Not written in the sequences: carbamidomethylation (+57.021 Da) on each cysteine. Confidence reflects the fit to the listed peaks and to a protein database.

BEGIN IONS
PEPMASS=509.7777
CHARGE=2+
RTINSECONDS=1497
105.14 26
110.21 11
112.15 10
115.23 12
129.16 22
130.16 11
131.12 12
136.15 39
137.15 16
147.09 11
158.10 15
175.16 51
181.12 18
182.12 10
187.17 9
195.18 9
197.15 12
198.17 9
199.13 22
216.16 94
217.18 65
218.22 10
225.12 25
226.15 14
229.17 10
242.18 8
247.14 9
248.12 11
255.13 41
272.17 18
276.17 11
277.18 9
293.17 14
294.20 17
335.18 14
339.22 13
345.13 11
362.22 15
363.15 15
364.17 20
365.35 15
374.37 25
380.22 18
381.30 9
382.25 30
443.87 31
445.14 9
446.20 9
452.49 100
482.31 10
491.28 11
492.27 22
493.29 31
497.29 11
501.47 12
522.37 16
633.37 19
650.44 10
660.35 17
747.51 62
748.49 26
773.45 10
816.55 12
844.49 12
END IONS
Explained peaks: y1 175.16, y4 522.37, y5 650.44, y6 747.51, y6++ 374.37, y7++ 452.49, b2 272.17, b4 497.29, b5 660.35, b6 773.45, b7 844.49, y1-NH3 158.10, y2-NH3 229.17, y5-NH3 633.37, b2-NH3 255.13, Y immonium 136.15, y6 13C 748.49
Call: DRPQYLAR (0.99)
PTMs: none
Precursor error: +5.2 ppm
Intensity explained: 37%
Bond coverage: 7 of 7
Taxon: Trypanosoma brucei

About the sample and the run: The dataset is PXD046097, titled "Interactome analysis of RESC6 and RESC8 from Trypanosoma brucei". The sample was sourced from Trypanosoma brucei. Conditions of this sample: strain: procyclic form 29-13; material: mitochondrial extract; extract: streptavidin pulldown of biotinylated proteins; genotype: RESC8-TurboID, RESC14 RNAi. Enzymatic digestion was performed using trypsin. Fragmentation was carried out by HCD, with Orbitrap Fusion Lumos as the instrument. The fragment scans are low resolution (about ±0.5 m/z).